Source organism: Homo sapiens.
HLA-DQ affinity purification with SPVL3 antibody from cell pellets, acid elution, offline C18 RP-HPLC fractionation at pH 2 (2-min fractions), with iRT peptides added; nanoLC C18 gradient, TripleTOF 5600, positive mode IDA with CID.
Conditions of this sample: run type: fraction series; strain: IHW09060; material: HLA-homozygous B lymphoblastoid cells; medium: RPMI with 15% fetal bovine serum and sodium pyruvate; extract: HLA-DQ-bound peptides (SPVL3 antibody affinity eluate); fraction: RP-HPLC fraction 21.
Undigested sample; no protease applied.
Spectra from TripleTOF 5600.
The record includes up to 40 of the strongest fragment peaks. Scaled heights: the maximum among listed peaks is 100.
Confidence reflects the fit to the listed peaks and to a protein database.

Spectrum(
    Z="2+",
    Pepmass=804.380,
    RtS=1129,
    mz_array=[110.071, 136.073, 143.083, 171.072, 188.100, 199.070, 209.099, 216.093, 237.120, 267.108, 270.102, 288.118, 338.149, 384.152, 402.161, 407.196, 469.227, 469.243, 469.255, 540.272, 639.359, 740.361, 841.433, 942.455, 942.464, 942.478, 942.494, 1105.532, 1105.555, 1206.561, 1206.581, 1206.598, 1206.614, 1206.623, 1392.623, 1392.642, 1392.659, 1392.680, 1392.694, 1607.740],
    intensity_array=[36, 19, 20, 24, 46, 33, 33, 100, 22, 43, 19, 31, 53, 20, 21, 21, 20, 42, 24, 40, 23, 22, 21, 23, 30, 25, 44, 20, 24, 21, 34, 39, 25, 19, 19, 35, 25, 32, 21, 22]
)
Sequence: NTGETYTCVVAHEAL - very strong
PTMs: none
Calculated monoisotopic mass: 1606.7297 Da
Bond coverage: 8 of 14
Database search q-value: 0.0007
Source protein: Immunoglobulin heavy constant mu (IGHM, P01871)
Protein positions: 406-420
Precursor neutral mass: 1606.745 Da
Marked peaks: {"immonium H": 110.071, "immonium Y": 136.073, "a2": 188.100, "b2-NH3": 199.070, "int AH": 209.099, "b2": 216.093, "int HE": 267.108, "int TGE": 288.118, "int AHE": 338.149, "b4-H2O": 384.152, "b4": 402.161, "y4": 469.243, "y5": 540.272, "y6": 639.359, "y8": 841.433, "y9": 942.478, "y10": 1105.532, "y11": 1206.581, "y13": 1392.642, "parent": 1607.740}